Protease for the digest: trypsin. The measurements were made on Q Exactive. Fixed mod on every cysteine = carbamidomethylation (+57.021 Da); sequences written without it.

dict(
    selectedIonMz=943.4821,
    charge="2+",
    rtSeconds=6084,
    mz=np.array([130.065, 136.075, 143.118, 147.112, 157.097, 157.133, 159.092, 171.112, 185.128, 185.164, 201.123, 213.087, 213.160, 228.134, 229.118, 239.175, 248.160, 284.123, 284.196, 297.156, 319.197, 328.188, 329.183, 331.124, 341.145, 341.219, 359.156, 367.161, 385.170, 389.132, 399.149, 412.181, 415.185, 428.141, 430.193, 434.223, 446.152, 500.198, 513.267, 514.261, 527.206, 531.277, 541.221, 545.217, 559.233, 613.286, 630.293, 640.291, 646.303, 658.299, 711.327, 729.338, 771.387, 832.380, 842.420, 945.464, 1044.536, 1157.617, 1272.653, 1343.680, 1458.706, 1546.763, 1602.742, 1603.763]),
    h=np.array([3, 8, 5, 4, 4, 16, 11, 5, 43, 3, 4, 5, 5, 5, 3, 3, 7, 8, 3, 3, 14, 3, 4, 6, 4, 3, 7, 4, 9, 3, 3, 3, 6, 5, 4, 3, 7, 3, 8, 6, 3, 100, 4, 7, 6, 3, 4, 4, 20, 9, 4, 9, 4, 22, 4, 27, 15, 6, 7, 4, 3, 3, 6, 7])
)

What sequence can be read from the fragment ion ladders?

The precursor has m/z 943.4821 and charge 2+, which gives a neutral mass of 1884.950 Da.

With water plus a proton (19.018) as the starting point, the y ladder from the C-terminus reads:
y1 147.112: +128.094 = K
y2 248.160: +101.048 = T
y3 319.197: +71.037 = A
y4 434.223: +115.026 = D
y5 531.277: +97.054 = P
y6 646.303: +115.026 = D
y7 832.380: +186.077 = W
y8 945.464: +113.084 = L/I
y9 1044.536: +99.072 = V
y10 1157.617: +113.081 = L/I
y11 1272.653: +115.036 = D
y12 1343.680: +71.027 = A
y13 1458.706: +115.026 = D
Going from the last y ion to the whole peptide (MH+): 427.25 = a gap (residues unknown)

b series, N-terminal end first, starting from the mass of a proton (1.007):
b2 185.128: +184.121 = a gap consistent with A + L/I
b3 284.196: +99.068 = V
b4 341.219: +57.023 = G
b? 729.338: +388.119 = a gap (residues unknown)
b? 842.420: +113.082 = L/I

Across the two ladders, b 341.219 to the complement of y 1458.706: 87.04 = S

Partial sequence: <gap 184.121>VGSDADLVLWDPDATK. Each L may be isoleucine.

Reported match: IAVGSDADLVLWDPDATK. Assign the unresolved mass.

184.121: IA, 184.121 by calculation
Whole peptide: calculated 1884.947 Da, measured 1884.950.

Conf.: 0.99
Fragment assignments: int(AV-28) at 143.118, y1 at 147.112, int(VG) at 157.097, a2 at 157.133, immonium W at 159.092, int(AV) at 171.112, b2 at 185.128, int(LV-28) at 185.164, int(DL-28) at 201.123, int(DP) at 213.087, int(LV) at 213.160, int(AVG) at 228.134, int(DL) at 229.118, y2 at 248.160, int(PDA) at 284.123, b3 at 284.196, y3 at 319.197, int(DLV) at 328.188, int(GSDA) at 331.124, b4 at 341.219, int(VGSD) at 359.156, int(PDAT) at 385.170, int(SDAD) at 389.132, int(DPDA) at 399.149, y4 at 434.223, y5-18 at 513.267, int(VLWD) at 514.261, y5 at 531.277, y6 at 646.303, b8-18 at 711.327, b8 at 729.338, y7 at 832.380, b9 at 842.420, y8 at 945.464, y9 at 1044.536, y10 at 1157.617, y11 at 1272.653, y12 at 1343.680, y13 at 1458.706